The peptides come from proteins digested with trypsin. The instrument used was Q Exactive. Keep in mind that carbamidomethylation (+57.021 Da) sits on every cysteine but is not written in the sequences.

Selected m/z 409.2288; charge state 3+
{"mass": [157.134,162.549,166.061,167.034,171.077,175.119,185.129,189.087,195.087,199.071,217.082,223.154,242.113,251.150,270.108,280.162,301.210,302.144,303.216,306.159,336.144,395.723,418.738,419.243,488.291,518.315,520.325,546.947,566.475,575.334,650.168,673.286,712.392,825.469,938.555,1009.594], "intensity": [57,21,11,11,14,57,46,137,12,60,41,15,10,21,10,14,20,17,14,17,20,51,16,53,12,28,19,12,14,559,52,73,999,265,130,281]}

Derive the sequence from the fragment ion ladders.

Precursor m/z 409.2288 at 3+ works out to 1224.665 Da neutral mass.

y ions read from the C-terminal end; the starting point is water plus a proton (19.018):
y1 175.119: +156.101 = R
y2 306.159: +131.040 = M
y3 419.243: +113.084 = L/I
y4 518.315: +99.072 = V
y5 575.334: +57.019 = G
y6 712.392: +137.058 = H
y7 825.469: +113.077 = L/I
y8 938.555: +113.086 = L/I
y9 1009.594: +71.039 = A
Going from the last y ion to the whole peptide (MH+): 216.08 = a gap consistent with D + T, or E + S

From these steps alone: [216.08]ALLHGVLMR. L = Leu or Ile.

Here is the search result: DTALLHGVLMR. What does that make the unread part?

216.08: DT, 216.075 by calculation
The peptide's calculated mass is 1224.665 Da.

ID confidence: 0.99
Marked peaks:
175.12	y1
306.16	y2
419.24	y3
518.32	y4
575.33	y5
712.39	y6
825.47	y7
938.56	y8
1009.59	y9
217.08	b2
251.15	y4-NH3++
199.07	b2-H2O
270.11	b3-H2O
189.09	a2
157.13	AL-CO internal
185.13	AL internal
195.09	HG internal